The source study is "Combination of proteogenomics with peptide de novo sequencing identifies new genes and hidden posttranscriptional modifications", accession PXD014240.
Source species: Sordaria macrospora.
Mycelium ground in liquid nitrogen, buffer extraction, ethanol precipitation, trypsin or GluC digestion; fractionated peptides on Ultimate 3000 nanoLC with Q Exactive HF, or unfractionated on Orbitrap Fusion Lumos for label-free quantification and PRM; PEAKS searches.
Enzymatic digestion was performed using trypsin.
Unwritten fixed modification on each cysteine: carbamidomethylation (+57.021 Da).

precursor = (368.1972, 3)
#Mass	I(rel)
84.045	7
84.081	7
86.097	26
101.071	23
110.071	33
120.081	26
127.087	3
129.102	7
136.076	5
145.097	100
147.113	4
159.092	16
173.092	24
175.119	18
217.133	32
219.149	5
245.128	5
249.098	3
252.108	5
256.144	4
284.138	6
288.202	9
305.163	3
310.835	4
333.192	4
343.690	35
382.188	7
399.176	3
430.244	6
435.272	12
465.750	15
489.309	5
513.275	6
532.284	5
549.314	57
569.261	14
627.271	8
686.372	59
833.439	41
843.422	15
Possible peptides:
  TAPFHNFLR, 0.99
Mods: none
Formula: C52H75N15O12
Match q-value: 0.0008
Assignments: 86.097 immonium L/I, 110.071 immonium H, 120.081 immonium F, 145.097 a2, 173.092 b2, 175.119 y1, 217.133 internal PF-CO, 245.128 internal PF, 252.108 internal HN, 288.202 y2, 310.835 y7^3+, 343.690 y5^2+, 382.188 internal PFH, 399.176 internal FHN, 435.272 y3, 465.750 y7^2+, 532.284 y4-NH3, 549.314 y4, 686.372 y5, 833.439 y6